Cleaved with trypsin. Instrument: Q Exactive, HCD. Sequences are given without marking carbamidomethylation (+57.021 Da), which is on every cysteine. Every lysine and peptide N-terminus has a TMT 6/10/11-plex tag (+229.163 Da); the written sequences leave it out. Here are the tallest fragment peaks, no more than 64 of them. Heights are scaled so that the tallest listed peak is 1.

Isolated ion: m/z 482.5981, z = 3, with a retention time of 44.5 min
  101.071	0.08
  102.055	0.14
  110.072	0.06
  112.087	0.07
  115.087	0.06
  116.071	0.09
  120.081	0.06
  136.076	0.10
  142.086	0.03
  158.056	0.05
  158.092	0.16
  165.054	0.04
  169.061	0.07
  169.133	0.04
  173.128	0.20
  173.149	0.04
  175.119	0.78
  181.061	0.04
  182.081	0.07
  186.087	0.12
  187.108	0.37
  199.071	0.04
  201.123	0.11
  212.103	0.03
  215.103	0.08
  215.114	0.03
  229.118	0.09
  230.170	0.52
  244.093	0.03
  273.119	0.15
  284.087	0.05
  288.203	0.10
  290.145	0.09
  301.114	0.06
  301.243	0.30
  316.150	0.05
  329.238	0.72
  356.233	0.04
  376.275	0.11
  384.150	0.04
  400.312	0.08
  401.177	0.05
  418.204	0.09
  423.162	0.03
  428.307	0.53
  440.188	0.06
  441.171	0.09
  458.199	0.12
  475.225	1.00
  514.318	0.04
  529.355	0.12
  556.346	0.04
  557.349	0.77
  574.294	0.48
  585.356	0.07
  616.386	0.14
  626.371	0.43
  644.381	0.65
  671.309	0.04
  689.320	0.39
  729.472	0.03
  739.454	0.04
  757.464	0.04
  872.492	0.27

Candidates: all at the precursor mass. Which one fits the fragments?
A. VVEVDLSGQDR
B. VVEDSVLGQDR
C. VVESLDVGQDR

VVESLDVGQDR, choice C.

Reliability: very high
Fragment matches: 175.119 = y1, 290.145 = y2, 418.204 = y3, 475.225 = y4, 574.294 = y5, 689.320 = y6, 329.238 = b1, 428.307 = b2, 557.349 = b3, 644.381 = b4, 757.464 = b5, 872.492 = b6, 158.092 = y1-NH3, 273.119 = y2-NH3, 401.177 = y3-NH3, 458.199 = y4-NH3, 671.309 = y6-H2O, 626.371 = b4-H2O, 739.454 = b5-H2O, 301.243 = a1, 400.312 = a2, 529.355 = a3, 616.386 = a4, 729.472 = a5, 173.128 = internal SL-CO, 186.087 = internal GQ, 187.108 = internal DV-CO, 201.123 = internal SL, 215.103 = internal DV, 229.118 = internal VE, 244.093 = internal QD, 301.114 = internal GQD, 316.150 = internal VES, 101.071 = Q immonium, 102.055 = E immonium, 112.087 = R-NH3 immonium, 230.170 = cleaved tag